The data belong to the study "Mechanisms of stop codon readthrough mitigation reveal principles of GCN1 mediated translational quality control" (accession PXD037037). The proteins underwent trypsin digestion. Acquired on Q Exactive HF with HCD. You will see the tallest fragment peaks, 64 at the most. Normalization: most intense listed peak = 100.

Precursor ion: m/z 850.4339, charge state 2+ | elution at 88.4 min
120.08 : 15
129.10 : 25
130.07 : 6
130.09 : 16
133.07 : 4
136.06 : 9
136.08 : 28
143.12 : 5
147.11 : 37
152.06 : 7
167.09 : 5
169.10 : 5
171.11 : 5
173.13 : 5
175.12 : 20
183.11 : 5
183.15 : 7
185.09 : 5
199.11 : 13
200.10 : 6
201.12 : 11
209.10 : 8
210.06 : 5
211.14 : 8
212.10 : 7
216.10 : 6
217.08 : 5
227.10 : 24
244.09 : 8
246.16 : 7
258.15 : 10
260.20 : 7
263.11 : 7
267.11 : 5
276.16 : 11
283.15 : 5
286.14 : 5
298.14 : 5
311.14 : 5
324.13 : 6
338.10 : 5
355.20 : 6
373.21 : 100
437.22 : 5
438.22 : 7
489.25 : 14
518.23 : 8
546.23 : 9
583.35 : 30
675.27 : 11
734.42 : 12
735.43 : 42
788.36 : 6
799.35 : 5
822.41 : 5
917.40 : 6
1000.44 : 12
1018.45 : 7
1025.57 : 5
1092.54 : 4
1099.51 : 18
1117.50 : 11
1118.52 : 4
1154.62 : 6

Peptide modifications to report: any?
Negative.

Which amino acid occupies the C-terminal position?
K, lysine.

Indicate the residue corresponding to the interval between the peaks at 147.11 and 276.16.
The match is glutamate (E): gap 129.05, residue mass 129.04.

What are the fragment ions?
147.11 = y1; 276.16 = y2; 373.21 = y3; 583.35 = y5; 546.23 = b5; 675.27 = b6; 788.36 = b7; 917.40 = b8; 1018.45 = b9; 129.10 = y1-H2O; 130.09 = y1-NH3; 258.15 = y2-H2O; 355.20 = y3-H2O; 1000.44 = b9-H2O; 1099.51 = b10-H2O; 518.23 = a5; 173.13 = int. TV-CO; 183.11 = int. TV-H2O; 183.15 = int. PL-CO; 199.11 = int. PE-CO; 201.12 = int. TV; 211.14 = int. PL; 227.10 = int. PE; 267.11 = int. HE; 324.13 = int. GHE; 437.22 = int. GHEL; 136.08 = immonium Y

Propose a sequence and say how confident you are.
#1 TSYGHELETVPLPEK (0.99)

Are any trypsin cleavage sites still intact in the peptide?
No missed cleavages.

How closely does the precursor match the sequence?
The calculated m/z is 850.4305, so the error is +4.0 ppm.

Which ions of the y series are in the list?
y1, y2, y3 and y5.